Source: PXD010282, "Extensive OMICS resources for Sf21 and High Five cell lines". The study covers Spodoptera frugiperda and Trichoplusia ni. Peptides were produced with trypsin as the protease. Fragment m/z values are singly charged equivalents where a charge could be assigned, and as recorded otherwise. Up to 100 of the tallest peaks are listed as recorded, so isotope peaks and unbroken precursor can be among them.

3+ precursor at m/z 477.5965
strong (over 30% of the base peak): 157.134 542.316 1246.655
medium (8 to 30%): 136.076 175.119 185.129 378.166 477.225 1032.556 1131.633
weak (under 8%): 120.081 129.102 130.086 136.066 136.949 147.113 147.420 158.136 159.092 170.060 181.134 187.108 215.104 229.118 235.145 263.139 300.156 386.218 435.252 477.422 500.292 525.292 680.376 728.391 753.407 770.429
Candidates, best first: {"AIDVYVLDPNRR": "confident, 99%"}
Formula: C63H103N19O19 | Calculated mass: 1429.7678 Da | Precursor error: -0.1 ppm | Matched intensity: 90% | Backbone bonds with an ion: 8 of 11 | Protein's organism: Trichoplusia ni | Measured neutral mass: 1429.768 Da | Order taken from the database: L7-D8, P9-R11
Peaks accounted for: 136.076 = Y immonium | 157.134 = a2 | 158.136 = a2 M+1 | 175.119 = y1 | 185.129 = b2 | 187.108 = internal DV-CO | 215.104 = internal DV | 229.118 = internal ID | 235.145 = internal VY-CO | 263.139 = internal VY | 300.156 = b3 | 378.166 = internal DVY | 435.252 = y7(2+) | 525.292 = y4-NH3 | 542.316 = y4 | 680.376 = y11(2+) | 753.407 = y6-NH3 | 770.429 = y6 | 1032.556 = y8 | 1131.633 = y9 | 1246.655 = y10